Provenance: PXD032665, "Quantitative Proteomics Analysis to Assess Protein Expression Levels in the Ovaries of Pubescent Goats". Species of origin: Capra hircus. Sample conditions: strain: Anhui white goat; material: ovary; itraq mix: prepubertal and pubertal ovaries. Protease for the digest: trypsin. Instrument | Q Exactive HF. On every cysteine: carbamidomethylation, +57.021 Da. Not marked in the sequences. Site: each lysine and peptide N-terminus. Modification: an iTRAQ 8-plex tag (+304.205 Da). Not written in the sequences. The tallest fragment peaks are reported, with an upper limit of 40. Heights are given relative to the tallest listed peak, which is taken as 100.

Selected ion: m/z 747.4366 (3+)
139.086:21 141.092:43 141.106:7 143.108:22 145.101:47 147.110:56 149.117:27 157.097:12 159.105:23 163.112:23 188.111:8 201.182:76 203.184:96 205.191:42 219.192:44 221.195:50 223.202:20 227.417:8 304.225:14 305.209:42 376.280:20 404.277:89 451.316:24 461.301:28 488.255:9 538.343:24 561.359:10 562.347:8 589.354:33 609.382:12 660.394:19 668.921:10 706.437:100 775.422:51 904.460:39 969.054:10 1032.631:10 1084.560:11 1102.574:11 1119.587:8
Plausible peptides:
#1 VGQADEPTKPASK - secure
Mods: only the fixed ones; Formula: C77[13C]21H166N25[15N]3O30; Calculated mass: 2239.2940 Da; Error: -2.7 ppm; Intensity explained: 43%; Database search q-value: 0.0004; Residues the ladder does not order: P7-T8
Matched peaks: y1 (451.316); y2 (538.343); y3 (609.382); y4 (706.437); y7++ (668.921); b1 (404.277); b2 (461.301); b3 (589.354); b4 (660.394); b5 (775.422); b6 (904.460); b8 (1102.574); b8-H2O (1084.560); a1 (376.280); a3 (561.359); cleaved tag (305.209)